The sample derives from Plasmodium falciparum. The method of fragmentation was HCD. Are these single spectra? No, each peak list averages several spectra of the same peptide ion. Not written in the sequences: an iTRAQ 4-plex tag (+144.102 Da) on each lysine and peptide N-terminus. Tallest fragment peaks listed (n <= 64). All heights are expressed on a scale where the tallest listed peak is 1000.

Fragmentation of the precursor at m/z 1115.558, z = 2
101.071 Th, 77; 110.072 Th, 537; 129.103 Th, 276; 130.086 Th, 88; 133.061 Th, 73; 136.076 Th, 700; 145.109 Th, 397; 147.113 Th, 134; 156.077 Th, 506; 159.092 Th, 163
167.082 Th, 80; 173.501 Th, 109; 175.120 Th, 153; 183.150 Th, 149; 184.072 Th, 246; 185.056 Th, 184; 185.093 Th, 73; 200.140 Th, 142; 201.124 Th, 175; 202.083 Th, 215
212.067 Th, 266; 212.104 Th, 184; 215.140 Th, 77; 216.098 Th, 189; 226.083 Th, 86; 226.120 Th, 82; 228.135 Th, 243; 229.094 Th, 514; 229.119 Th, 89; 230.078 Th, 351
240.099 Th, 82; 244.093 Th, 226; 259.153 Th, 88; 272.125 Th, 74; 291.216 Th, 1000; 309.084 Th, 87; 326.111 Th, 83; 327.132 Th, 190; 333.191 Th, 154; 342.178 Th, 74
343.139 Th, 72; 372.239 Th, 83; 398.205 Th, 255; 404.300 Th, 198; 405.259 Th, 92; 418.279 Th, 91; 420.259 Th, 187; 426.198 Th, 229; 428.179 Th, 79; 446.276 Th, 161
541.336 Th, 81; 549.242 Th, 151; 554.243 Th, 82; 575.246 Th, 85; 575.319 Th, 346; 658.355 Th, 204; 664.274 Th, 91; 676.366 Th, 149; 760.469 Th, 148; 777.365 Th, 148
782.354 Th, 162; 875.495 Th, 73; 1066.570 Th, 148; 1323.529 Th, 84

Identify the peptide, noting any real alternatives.
TSIETIS[Phospho]NGIDDIQVEK, 90%; TSIET[Phospho]ISNGIDDIQVEK, 10%

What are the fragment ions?
| m/z | ion |
|---|---|
| 291.22 | y1 |
| 145.11 | whole tag |
| 575.32 | b4 |
| 658.36 | b5-H2O |
| 420.26 | y2 |
| 446.28 | b3 |
| 333.19 | b2 |
| 676.37 | b5 |
| 1066.57 | prec-H3PO4^2 |
| 760.47 | y5 |
| 418.28 | a3 |
| 101.07 | Q immonium |
| 875.50 | y6 |